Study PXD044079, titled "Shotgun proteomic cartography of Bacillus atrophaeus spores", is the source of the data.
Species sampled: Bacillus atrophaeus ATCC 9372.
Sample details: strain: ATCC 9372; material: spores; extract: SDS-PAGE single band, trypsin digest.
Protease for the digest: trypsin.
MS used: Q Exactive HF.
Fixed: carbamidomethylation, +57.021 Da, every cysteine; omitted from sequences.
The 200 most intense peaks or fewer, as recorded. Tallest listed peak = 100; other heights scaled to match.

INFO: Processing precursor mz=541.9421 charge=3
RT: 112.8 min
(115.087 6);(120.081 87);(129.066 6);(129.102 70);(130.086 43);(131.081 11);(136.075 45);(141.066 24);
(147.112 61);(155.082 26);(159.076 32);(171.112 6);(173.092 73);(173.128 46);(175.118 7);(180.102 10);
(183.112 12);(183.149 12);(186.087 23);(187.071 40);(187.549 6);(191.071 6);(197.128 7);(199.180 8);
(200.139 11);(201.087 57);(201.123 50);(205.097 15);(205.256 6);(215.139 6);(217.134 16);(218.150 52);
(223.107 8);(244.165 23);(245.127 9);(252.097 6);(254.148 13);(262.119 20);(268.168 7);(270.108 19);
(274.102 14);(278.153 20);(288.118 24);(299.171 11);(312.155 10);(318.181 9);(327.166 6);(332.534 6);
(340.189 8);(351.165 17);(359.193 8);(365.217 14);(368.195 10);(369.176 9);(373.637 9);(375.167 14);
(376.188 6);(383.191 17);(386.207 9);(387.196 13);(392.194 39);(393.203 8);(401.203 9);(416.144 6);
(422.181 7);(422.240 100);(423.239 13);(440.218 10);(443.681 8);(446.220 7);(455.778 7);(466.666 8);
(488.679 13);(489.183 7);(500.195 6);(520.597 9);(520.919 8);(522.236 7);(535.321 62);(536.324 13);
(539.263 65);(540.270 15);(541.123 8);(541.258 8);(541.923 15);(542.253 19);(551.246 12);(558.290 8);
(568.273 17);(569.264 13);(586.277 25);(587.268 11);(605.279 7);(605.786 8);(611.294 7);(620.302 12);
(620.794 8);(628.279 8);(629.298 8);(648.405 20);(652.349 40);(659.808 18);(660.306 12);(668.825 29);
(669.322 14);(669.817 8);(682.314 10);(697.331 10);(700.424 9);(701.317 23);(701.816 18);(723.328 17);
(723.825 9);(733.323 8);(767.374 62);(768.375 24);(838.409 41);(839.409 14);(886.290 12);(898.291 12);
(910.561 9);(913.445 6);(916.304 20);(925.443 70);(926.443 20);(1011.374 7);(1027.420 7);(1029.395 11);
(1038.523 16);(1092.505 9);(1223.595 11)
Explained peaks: y1 (147.112) | y2 (278.153) | y3 (392.194) | y4 (539.263) | y5 (652.349) | y6 (767.374) | y7 (838.409) | y8 (925.443) | y9 (1038.523) | y11 (1223.595) | b2 (201.087) | b3 (288.118) | b4 (401.203) | b6 (586.277) | y1-H2O (129.102) | y1-NH3 (130.086) | y3-NH3 (375.167) | y4-NH3 (522.236) | b3-H2O (270.108) | b4-H2O (383.191) | b5-H2O (440.218) | b6-H2O (568.273) | a2 (173.092) | a6 (558.290) | int. SAD (274.102) | int. IGQ (299.171) | int. DIF (376.188) | imm. F (120.081) | y4 iso1 (540.270) | y6 iso1 (768.375) | y7 iso1 (839.409) | y8 iso1 (926.443)
Likeliest peptide: AESIGQLSADIFNMK
Posterior probability: 99%
Chemical formula: C70H114N18O24S; Error: +4.3 ppm; Explained intensity: 41%; Backbone bonds with an ion: 12 of 14; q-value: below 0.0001; Protein match: Metal-dependent carboxypeptidase (BATR1942_08895, A0ABN3ZD92); Location: 44-58; Organism: Bacillus atrophaeus; Observed mass: 1622.804 Da